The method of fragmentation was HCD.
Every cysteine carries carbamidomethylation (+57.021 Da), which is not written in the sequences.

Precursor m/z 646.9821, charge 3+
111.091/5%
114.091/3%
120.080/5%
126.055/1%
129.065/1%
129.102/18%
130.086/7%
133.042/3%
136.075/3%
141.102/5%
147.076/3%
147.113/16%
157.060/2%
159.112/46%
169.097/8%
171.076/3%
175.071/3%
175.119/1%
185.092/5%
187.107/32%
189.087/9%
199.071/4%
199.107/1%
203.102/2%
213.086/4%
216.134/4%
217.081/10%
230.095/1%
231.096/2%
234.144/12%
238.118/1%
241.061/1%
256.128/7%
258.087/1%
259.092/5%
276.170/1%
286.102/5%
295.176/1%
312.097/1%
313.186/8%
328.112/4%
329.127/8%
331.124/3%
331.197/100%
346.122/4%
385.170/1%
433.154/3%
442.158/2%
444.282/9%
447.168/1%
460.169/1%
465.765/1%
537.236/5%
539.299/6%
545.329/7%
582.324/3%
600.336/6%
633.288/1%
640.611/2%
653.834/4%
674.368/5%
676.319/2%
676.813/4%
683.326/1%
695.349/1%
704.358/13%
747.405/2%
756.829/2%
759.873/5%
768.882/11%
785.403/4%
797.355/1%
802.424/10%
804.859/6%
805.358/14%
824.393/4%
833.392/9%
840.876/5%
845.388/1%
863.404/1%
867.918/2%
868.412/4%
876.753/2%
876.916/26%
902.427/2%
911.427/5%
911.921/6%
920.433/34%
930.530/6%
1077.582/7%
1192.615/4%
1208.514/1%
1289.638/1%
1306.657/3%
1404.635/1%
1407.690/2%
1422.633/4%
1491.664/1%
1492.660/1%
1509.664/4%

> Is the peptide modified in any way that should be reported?
Modifications to report: none.

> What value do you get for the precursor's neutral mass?
1937.924 Da; that is (m/z − 1.00728) times 3.

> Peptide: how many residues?
The peptide is 17 residues long.

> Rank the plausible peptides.
VSSEETNDFKQETLPSK
Chance of being right: 0.99

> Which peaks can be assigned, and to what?
* 120.080 = immonium F
* 129.102 = y1-18
* 130.086 = y1-17
* 147.076 = internal SS-28
* 147.113 = y1
* 157.060 = internal SS-18
* 159.112 = a2
* 169.097 = b2-18
* 175.071 = internal SS
* 185.092 = internal PS
* 187.107 = b2
* 189.087 = internal SE-28
* 199.071 = internal SE-18
* 203.102 = internal ET-28
* 213.086 = internal ET-18
* 216.134 = y2-18
* 217.081 = internal SE
* 231.096 = internal ET
* 234.144 = y2
* 256.128 = b3-18
* 259.092 = internal EE
* 276.170 = internal FK
* 313.186 = y3-18
* 328.112 = internal SEE-18
* 331.124 = internal TND
* 331.197 = y3
* 346.122 = internal SEE
* 385.170 = b4-18
* 433.154 = internal SSEE
* 444.282 = y4
* 447.168 = internal SEET
* 460.169 = internal ETND
* 465.765 = y8^2
* 539.299 = y9^2
* 545.329 = y5
* 633.288 = b11^2
* 653.834 = y11^2
* 674.368 = y6
* 695.349 = y12-18^2
* 704.358 = y12^2
* 759.873 = y13-18^2
* 768.882 = y13^2
* 785.403 = y7-17
* 802.424 = y7
* 804.859 = b14^2
* 824.393 = y14-18^2
* 833.392 = y14^2
* 867.918 = y15-18^2
* 868.412 = y15-17^2
* 876.916 = y15^2
* 911.427 = y16-18^2
* 911.921 = y16-17^2
* 920.433 = y16^2
* 930.530 = y8
* 1077.582 = y9
* 1192.615 = y10
* 1289.638 = y11-17
* 1306.657 = y11
* 1407.690 = y12